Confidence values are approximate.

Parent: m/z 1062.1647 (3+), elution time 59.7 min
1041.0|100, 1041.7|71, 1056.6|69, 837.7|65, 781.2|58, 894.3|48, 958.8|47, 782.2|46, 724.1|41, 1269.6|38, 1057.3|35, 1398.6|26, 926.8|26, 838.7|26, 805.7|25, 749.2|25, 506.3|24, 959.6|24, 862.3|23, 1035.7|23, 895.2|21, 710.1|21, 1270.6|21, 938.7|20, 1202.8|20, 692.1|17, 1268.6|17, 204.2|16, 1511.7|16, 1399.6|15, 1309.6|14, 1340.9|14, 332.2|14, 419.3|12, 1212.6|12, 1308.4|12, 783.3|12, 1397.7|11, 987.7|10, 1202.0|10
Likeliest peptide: M(+15.99)RLEKEIETYHNLLEGGQ(+0.98)EDFESSGAGK
Estimated probability: 0.60
Other contenders: M(+15.99)RLEKEIETYHN(+0.98)LLEGGQEDFESSGAGK, 0.20
The peaks do not settle the modification site.
Neutral mass: 3183.472 Da
Fragment ions, taking the likeliest candidate:
1041.0|100 = ?, 1041.7|71 = ?, 1056.6|69 = precursor-H2O+++, 837.7|65 = b13++ or y23+++, 781.2|58 = b12++, 894.3|48 = b14++, 958.8|47 = b15++, 782.2|46 = ?, 724.1|41 = b11++, 1269.6|38 = y13, 1057.3|35 = ?, 1398.6|26 = y14, 926.8|26 = ?, 838.7|26 = ?, 805.7|25 = ?, 749.2|25 = ?, 506.3|24 = y6, 959.6|24 = ?, 862.3|23 = ?, 1035.7|23 = ?, 895.2|21 = ?, 710.1|21 = ?, 1270.6|21 = y13 iso1, 938.7|20 = y18++, 1202.8|20 = ?, 692.1|17 = ?, 1268.6|17 = ?, 204.2|16 = y2, 1511.7|16 = y15, 1399.6|15 = y14 iso1, 1309.6|14 = b10, 1340.9|14 = ?, 332.2|14 = y4, 419.3|12 = y5, 1212.6|12 = y12, 1308.4|12 = ?, 783.3|12 = ?, 1397.7|11 = ?, 987.7|10 = ?, 1202.0|10 = b20++

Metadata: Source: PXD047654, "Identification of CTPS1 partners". organism=Homo sapiens. The protease used was trypsin. Instrument: Orbitrap Fusion (fragmentation by HCD). MS2 resolution: low (0.5 m/z tolerance).